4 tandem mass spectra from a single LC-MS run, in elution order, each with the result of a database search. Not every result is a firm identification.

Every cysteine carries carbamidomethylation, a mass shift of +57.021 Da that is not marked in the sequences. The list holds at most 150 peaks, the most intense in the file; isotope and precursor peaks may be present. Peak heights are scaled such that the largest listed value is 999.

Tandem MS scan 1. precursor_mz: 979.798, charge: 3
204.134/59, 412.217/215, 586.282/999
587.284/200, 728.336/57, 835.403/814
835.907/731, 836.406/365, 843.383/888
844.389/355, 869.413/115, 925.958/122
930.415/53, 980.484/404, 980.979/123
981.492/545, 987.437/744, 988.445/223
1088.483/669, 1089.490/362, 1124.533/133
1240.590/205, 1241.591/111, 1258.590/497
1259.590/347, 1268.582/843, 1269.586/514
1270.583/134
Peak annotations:
* 981.492 = y9
* 586.282 = b5
* 1088.483 = b18^2
* 587.284 = b5 M+1
Peptide candidates: {"SNPRMLIVHECMGRNCGYLTAETAR with an M+1 precursor": 0.60}
Measured neutral mass: 2936.372 Da (M+1 peak)

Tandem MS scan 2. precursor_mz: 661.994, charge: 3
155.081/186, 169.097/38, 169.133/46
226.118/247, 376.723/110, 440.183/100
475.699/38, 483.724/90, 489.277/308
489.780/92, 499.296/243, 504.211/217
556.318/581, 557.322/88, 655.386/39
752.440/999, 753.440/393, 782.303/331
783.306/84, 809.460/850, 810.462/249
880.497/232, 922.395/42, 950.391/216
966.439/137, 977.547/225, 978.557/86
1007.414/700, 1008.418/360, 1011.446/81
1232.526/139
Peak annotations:
* 499.296 = y5
* 556.318 = y6
* 655.386 = y7
* 752.440 = y8
* 376.723 = y8^2
* 809.460 = y9
* 880.497 = y10
* 977.547 = y11
* 489.277 = y11^2
* 782.303 = b8
* 440.183 = b9^2
* 950.391 = b10
* 475.699 = b10^2
* 1007.414 = b11
* 504.211 = b11^2
* 1232.526 = b14
* 922.395 = a10
* 155.081 = GP internal
* 169.097 = PA internal
* 226.118 = GPA internal
* 489.780 = y11^2 M+1
* 557.322 = y6 M+1
* 753.440 = y8 M+1
* 783.306 = b8 M+1
* 810.462 = y9 M+1
* 978.557 = y11 M+1
* 1008.418 = b11 M+1
Peptide candidates: {"SGDRGETGPAGPAGPVGPVGAR with a sodium ion in place of a proton (+21.982 Da) (unlocalised)": 0.40}
Measured neutral mass: 1982.960 Da

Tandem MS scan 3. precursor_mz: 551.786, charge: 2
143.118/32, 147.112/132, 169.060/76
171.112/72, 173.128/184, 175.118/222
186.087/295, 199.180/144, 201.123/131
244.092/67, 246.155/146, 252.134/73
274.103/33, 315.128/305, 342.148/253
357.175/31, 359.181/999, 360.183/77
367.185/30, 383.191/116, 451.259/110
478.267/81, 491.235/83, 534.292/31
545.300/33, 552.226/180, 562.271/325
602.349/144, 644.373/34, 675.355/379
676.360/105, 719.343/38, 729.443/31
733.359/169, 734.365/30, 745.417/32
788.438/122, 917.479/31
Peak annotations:
* 175.118 = y1
* 491.235 = y4
* 562.271 = y5
* 675.355 = y6
* 788.438 = y7
* 917.479 = y8
* 186.087 = b2
* 315.128 = b3
* 359.181 = y2-18
* 169.060 = b2-17
* 357.175 = NEL internal
* 360.183 = y2-18 M+1
* 676.360 = y6 M+1
Peptide candidates: {"ANELLAGGW(ox)R": 0.70}
Measured neutral mass: 1101.557 Da

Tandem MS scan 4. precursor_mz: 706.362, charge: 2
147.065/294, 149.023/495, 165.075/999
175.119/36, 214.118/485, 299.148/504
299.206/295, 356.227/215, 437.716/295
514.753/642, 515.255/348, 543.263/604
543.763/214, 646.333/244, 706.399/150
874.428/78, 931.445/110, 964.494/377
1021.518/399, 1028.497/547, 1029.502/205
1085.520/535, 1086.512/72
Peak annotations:
* 175.119 = y1
* 646.333 = y6
* 874.428 = y8
* 437.716 = y8^2
* 931.445 = y9
* 1028.497 = y10
* 514.753 = y10^2
* 1085.520 = y11
* 543.263 = y11^2
* 214.118 = b3
* 964.494 = y10-64
* 1021.518 = y11-64
* 515.255 = y10^2 M+1
* 543.763 = y11^2 M+1
* 1029.502 = y10 M+1
Peptide candidates: {"GVGLGPGPMGLM(ox)GPR": 0.55, "GVGLGPGPMGLMGP(ox)R": 0.15}
Localization is not certain.
Measured neutral mass: 1410.709 Da

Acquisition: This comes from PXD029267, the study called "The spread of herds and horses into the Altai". Ancient human dental calculus from Bronze and Iron Age burials was analysed by shotgun proteomics to detect dietary (dairy) proteins and their animal sources over time. Samples span the Early Bronze Age to the Late Iron Age, and some individuals were extracted twice with different protocols. Dental calculus demineralised in 0.5 M EDTA, reduced, alkylated, trypsin digested via FASP (Z samples) or SP3 (DA samples), C18 StageTip clean-up; nanoLC C18 HSS T3, data-dependent HCD top-12 on Q Exactive or Q Exactive HF. Conditions of this sample: organism: Homo sapiens; material: dental calculus (ancient). Digestion: trypsin. Spectra from Q Exactive HF.